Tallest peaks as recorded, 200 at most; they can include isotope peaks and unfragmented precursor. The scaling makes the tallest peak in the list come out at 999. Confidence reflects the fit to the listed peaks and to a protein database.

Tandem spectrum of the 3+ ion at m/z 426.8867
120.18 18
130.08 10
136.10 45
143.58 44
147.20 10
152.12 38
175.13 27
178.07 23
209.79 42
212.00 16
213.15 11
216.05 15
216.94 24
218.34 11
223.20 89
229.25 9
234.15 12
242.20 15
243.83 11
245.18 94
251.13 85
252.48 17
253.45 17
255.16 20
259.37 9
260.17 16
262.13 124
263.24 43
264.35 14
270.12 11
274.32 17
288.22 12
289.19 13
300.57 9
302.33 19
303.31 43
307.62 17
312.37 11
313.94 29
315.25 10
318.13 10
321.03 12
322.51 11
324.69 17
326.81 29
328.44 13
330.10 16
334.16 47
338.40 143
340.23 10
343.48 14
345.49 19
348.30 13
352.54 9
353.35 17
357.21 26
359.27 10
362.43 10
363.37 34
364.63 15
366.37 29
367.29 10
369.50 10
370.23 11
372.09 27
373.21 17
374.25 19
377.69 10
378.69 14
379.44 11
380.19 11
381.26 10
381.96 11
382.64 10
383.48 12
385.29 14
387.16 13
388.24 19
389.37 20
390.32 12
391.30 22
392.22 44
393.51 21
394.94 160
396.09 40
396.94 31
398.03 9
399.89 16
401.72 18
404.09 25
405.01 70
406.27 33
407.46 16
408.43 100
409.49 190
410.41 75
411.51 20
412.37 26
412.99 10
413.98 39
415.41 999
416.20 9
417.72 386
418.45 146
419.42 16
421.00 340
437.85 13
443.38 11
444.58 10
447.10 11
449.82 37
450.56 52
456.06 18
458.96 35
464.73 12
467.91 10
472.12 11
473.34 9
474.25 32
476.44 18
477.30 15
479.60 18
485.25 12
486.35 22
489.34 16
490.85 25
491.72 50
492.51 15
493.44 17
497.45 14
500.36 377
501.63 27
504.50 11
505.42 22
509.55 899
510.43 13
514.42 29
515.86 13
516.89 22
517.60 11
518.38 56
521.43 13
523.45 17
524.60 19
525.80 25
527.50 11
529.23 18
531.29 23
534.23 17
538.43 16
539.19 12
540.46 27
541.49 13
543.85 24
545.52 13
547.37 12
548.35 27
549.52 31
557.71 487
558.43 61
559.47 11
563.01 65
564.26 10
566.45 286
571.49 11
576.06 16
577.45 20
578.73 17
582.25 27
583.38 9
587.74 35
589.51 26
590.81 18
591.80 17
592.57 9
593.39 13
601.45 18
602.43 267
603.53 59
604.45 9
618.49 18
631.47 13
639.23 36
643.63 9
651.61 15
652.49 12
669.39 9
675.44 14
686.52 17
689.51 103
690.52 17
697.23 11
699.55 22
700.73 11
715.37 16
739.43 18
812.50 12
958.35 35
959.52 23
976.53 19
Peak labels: 175.13 (y1), 245.18 (b2-NH3), 262.13 (b2), 303.31 (y2), 338.40 (y6++), 394.94 (y7++), 418.45 (y3), 419.42 (y3 isotope), 421.00 (prec-H2O+++), 500.36 (y9-H2O++), 509.55 (y9++), 566.45 (y10++)
Match: FNTQIGAEDKR [99%]
PTMs: none | Calculated monoisotopic mass: 1277.6364 Da | Mass error: +1.4 ppm | Explained intensity: 30% | Bonds covered: 7 of 10 | Observed mass: 1277.638 Da

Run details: Organisms in this study: Bathymodiolus thermophilus and Bathymodiolus azoricus. Sample conditions: material: gill tissue. The sample was digested using trypsin. Expect fragment mass errors of up to 0.5 m/z.